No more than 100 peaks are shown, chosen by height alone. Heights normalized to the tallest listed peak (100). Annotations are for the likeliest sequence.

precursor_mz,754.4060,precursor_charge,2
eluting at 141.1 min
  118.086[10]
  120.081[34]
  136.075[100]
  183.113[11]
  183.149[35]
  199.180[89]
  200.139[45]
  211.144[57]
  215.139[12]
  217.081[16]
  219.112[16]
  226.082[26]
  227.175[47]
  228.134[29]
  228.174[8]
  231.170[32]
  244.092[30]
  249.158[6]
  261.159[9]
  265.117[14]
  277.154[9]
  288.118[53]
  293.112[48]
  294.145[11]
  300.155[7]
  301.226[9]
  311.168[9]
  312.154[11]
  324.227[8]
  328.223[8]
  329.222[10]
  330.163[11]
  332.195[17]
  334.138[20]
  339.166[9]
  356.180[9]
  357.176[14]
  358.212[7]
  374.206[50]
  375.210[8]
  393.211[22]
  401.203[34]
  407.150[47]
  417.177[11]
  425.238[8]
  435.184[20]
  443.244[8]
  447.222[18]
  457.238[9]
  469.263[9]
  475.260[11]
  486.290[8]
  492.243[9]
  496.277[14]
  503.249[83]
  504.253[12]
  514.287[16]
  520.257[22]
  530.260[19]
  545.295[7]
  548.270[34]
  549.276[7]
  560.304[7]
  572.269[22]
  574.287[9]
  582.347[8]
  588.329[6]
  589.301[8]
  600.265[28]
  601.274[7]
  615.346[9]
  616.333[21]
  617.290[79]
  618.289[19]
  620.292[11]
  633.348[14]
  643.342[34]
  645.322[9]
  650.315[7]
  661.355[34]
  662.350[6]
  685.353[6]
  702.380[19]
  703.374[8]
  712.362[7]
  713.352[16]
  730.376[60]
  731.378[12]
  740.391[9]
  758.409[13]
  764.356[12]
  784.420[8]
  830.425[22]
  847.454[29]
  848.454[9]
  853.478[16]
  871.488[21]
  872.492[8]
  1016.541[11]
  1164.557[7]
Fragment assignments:
118.086: y1+ +V
231.170: y2+ +L
847.454: y7+
227.175: b2+ +LL
328.223: b3+ +T
443.244: b4+ +D
514.287: b5+ +A
661.355: b6+ +F
758.409: b7+ +P
871.488: b8+ +L
620.292: y5-NH3+
830.425: y7-NH3+
425.238: b4-H2O+
496.277: b5-H2O+
643.342: b6-H2O+
740.391: b7-H2O+
853.478: b8-H2O+
1016.541: b9-H2O+
199.180: a2+
486.290: a5+
288.118: internal TDA
312.154: internal LTD-H2O
330.163: internal LTD
334.138: internal DAF
339.166: internal ENL-H2O
357.176: internal ENL
358.212: internal FPL
374.206: internal PLY
401.203: internal LTDA
435.184: internal TDAF
503.249: internal PLYE
617.290: internal PLYEN
730.376: internal PLYENL
120.081: F immonium
136.075: Y immonium
375.210: internal PLY isotope
504.253: internal PLYE isotope
618.289: internal PLYEN isotope
731.378: internal PLYENL isotope
848.454: y7+ isotope
872.492: b8+ isotope
Sequence: LLTDAFPLYENLV [very high]
Calculated monoisotopic mass: 1506.7970 Da
Error: +0.3 ppm
Intensity explained: 54%
Bond coverage: 9 of 12
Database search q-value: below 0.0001
Source protein: Serine hydroxymethyltransferase (glyA, Q8DU67)
Position in protein: 408-420
Taxon: Streptococcus mutans
Neutral mass: 1506.797 Da
Residues whose order the peaks leave open: Y9-N11

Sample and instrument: The biological source of the sample is Streptococcus mutans serotype C. Sample details: material: cytoplasmic membrane; medium: Terleckyj defined medium; genotype: srtA deletion. Proteins were digested with trypsin. Acquisition instrument: Q Exactive HF.